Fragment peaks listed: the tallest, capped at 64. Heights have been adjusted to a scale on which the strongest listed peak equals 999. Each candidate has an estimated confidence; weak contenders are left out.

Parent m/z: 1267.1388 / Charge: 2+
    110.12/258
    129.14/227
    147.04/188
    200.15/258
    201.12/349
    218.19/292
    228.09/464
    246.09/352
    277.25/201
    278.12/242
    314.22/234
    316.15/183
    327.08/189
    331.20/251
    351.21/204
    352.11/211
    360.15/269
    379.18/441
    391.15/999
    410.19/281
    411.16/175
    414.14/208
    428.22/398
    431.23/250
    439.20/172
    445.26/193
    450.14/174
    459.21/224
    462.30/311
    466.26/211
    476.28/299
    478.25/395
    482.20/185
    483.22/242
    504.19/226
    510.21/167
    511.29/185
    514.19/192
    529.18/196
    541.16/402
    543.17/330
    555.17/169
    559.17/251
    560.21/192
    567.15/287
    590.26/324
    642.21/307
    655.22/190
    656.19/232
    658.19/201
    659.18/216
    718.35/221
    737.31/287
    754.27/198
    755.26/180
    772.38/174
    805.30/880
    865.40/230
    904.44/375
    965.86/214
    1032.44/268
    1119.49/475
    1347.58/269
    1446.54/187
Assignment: EAINMGGVSEVVDLSQVSQQMLAK
Confidence in the match: 0.99
Modified residues: none; Calculated mass: 2532.2564 Da; Explained intensity: 42%; Cleavages seen: 16 of 23; Precursor neutral mass: 2532.263 Da
Peak assignments:
y1-H2O	129.14
y1	147.04
y2-H2O	200.15
b2	201.12
y2	218.19
b3 or y3-NH3	314.22
y3	331.20
b4-H2O	410.19
b4	428.22
y4-NH3	445.26
y4	462.30
b5-H2O	541.16
b5	559.17
y5	590.26
b7-H2O	655.22
b7-NH3	656.19
y6	718.35
b8-H2O	754.27
b8	772.38
y7	805.30
y8	904.44
y9	1032.44
y10	1119.49
y12	1347.58
y13	1446.54

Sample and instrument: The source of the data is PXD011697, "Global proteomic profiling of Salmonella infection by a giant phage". Species of origin: Salmonella phage SPN3US. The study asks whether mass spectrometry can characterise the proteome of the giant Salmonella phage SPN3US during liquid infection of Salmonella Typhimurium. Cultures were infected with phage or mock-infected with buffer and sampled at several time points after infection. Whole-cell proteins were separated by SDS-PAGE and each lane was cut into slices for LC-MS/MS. Conditions of this sample: material: cells; medium: M9CA medium with glucose. The protease used was trypsin. Recorded on Orbitrap Fusion Lumos. Expect fragment mass errors of up to 0.5 m/z.